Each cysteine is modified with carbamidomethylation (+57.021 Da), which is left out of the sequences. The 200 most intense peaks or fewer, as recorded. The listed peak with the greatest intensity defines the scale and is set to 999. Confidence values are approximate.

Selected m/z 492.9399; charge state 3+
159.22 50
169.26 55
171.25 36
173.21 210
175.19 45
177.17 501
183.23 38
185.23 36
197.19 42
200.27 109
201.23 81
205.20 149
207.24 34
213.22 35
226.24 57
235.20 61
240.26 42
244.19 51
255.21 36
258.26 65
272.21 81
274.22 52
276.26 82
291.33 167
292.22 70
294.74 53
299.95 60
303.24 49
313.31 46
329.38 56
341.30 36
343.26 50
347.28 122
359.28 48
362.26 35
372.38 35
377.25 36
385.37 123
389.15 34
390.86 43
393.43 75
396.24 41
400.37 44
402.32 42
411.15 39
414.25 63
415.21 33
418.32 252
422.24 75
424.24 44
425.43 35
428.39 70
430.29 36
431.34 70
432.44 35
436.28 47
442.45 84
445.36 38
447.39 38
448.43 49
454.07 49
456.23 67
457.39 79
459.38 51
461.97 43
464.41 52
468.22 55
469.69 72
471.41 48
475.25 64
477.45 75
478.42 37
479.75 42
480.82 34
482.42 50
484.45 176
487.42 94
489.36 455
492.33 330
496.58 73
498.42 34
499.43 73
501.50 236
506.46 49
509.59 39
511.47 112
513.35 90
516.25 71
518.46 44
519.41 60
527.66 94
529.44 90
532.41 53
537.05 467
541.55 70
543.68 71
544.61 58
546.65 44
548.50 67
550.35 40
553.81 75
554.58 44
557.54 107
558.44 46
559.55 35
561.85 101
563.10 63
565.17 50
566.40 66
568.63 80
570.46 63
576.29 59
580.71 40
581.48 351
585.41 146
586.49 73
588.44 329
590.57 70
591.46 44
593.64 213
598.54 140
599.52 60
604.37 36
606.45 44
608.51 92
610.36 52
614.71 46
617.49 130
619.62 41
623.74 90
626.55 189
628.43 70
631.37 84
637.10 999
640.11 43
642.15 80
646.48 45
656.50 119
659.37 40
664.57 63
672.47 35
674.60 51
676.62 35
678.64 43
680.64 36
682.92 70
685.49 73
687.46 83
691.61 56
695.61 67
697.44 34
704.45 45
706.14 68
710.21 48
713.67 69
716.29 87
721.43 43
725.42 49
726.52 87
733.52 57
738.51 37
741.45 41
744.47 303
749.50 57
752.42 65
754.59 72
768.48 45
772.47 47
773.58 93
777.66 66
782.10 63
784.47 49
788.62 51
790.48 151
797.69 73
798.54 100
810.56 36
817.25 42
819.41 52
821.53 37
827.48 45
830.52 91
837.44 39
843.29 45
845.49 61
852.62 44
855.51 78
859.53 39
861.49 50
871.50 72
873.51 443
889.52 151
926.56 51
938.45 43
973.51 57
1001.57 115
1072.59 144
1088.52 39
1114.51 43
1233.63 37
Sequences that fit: {"GFSIAKEGVVAAAEK": "99%"}
PTMs: none
Share of listed intensity explained: 32%
Bond coverage: 12 of 14
Species: Pogona vitticeps
Neutral mass: 1475.798 Da
Order not shown by the fragments: G1-F2, E14-K15
Labelled peaks:
y13^2+ 637.10
a2 177.17
y11^2+ 537.05
y5 489.36
y9 873.51
y6 588.44
y8 744.47
y4 418.32
y10^2+ 501.50
y12^2+ 593.64
b8 790.48
b9 889.52
b2 205.20
y11 1072.59
y3 347.28
y10 1001.57
y8-H2O 726.52
y7 687.46
y2 276.26
b7 733.52

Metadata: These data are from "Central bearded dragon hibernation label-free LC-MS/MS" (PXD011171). This sample is of Pogona vitticeps origin. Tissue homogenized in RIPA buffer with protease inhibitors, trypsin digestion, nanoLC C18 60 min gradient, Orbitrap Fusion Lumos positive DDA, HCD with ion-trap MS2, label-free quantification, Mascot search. The proteins had been digested by trypsin. Spectra were acquired on Orbitrap Fusion Lumos. Low-resolution MS/MS; allow 0.5 m/z on fragment masses.